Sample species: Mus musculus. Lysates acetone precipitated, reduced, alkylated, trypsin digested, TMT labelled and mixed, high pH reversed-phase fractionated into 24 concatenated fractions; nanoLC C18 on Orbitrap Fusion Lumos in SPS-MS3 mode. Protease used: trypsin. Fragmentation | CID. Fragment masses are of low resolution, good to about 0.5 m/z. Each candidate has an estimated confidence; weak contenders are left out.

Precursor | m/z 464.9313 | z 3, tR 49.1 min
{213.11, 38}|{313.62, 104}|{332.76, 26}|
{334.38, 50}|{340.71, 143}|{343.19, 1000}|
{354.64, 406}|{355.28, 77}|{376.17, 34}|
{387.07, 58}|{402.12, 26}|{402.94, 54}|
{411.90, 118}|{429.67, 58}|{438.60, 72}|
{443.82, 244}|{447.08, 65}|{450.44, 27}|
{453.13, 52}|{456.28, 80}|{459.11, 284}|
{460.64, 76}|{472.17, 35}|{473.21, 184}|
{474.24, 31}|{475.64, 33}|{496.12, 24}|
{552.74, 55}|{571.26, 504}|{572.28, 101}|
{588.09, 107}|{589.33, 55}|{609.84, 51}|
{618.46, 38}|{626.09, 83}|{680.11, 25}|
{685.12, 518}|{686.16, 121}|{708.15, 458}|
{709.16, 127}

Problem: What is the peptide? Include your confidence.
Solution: [TMT6plex]-ELVHPDALNR
Confidence in the match: firm
Alternative assignments: none found

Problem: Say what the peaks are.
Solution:
y6(2+): 343.19
y6: 685.12
b3: 571.26
b4: 708.15
b4(2+): 354.64
precursor-18(3+): 459.11
y4: 473.21
b4 iso1: 709.16
y6 iso1: 686.16
y7(2+): 411.90
y5: 588.09
b3 iso1: 572.28
b6(2+): 460.64
b8(2+): 552.74
b9(2+): 609.84
b2: 472.17
y4 iso1: 474.24
y3: 402.12
b7(2+): 496.12

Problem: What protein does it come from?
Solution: Cyclin-dependent kinase 4 inhibitor D (Cdkn2d, Q60773), residues 31 to 40.

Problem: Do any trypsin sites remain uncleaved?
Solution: No site was missed.

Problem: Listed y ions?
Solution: y3, y4, y5, y6 and y7.

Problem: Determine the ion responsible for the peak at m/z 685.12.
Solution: m/z 685.12: y6, the last 6 residues (PDALNR), charge 1+.